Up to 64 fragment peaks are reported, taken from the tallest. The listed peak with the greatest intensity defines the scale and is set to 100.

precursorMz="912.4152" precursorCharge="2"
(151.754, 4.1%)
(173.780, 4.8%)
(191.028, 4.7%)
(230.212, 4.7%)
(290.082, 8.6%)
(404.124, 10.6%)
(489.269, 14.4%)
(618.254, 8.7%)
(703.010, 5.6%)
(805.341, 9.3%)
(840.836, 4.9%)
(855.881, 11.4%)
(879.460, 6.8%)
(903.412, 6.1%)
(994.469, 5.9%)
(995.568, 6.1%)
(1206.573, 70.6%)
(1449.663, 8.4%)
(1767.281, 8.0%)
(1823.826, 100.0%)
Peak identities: 489.269 = y5, 879.460 = y8 +SFR, 1206.573 = y11 +PDD, 1449.663 = y13 +EN, 805.341 = y14++ +C(cam), 855.881 = y15++ +T, 618.254 = b5, 903.412 = precursor-H2O++, 1823.826 = precursor, 290.082 = internal C(cam)E, 404.124 = internal C(cam)EN
Likeliest peptide: ITC(cam)ENPDDSFRPSTGK - highly likely, 90%
Modified residues: carbamidomethylation on C3
Formula: C75H118N22O29S
Precursor error: +0.1 ppm
Intensity explained: 84%
Species: Caenorhabditis elegans
Order not shown by the fragments: E4-N5, P6-D8, S9-R11, P12-K16

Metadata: The sample was sourced from Caenorhabditis elegans. Experimental condition: material: whole worm lysate, RNA bait pulldown; time: gravid adult; medium: NGM plates with E. coli HB101. enzyme=trypsin. The mass spectrometer used for acquisition was Q Exactive. Fragments with a clear isotope pattern were recalculated as singly charged ions.